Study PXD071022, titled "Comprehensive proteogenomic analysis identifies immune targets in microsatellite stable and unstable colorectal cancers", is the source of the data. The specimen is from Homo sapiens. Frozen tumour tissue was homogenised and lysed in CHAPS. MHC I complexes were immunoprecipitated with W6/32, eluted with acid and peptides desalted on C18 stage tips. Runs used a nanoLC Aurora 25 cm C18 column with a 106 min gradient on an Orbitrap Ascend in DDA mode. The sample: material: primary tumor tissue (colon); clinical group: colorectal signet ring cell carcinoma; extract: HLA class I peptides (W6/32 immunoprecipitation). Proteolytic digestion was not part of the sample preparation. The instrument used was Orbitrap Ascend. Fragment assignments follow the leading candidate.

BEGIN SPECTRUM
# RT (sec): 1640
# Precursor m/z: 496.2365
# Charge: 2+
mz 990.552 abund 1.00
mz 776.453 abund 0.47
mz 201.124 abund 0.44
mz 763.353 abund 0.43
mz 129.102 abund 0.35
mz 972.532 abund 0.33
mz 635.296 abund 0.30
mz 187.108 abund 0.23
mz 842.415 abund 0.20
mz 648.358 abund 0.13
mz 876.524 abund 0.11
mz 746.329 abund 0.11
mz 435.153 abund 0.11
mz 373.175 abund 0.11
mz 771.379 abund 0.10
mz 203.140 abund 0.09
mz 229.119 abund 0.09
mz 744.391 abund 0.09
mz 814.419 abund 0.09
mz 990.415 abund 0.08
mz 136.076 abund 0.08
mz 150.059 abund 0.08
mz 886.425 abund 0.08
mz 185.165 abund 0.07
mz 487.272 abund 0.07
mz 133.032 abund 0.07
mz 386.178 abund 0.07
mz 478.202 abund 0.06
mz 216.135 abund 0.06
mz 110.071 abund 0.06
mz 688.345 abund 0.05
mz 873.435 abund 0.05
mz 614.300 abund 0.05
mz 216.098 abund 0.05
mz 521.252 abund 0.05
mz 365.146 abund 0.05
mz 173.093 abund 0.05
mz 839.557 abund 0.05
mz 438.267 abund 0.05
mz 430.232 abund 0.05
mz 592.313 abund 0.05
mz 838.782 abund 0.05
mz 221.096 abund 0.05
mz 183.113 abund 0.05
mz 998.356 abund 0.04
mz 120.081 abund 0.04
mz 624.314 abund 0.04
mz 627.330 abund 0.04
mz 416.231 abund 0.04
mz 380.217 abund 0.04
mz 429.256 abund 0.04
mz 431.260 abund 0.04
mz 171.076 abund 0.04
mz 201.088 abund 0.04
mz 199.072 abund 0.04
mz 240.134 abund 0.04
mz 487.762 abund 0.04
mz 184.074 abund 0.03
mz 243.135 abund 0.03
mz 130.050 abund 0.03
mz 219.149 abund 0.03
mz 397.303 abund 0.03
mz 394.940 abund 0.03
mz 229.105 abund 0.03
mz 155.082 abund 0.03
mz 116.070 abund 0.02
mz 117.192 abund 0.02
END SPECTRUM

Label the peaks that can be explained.
y(1) 150.059, y(2) 221.096, y(5) 521.252, y(6) 635.296, y(7) 763.353, b(2) 229.119, b(5) 627.330, b(7) 771.379, b(8) 842.415, y(7)-NH3 746.329, y(7)-H2O++ 373.175, a(2) 201.124, a(8) 814.419, internal SGA 216.098

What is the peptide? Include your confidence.
DLQNRSGAM, 0.99

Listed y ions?
y1, y2, y5, y6 and y7.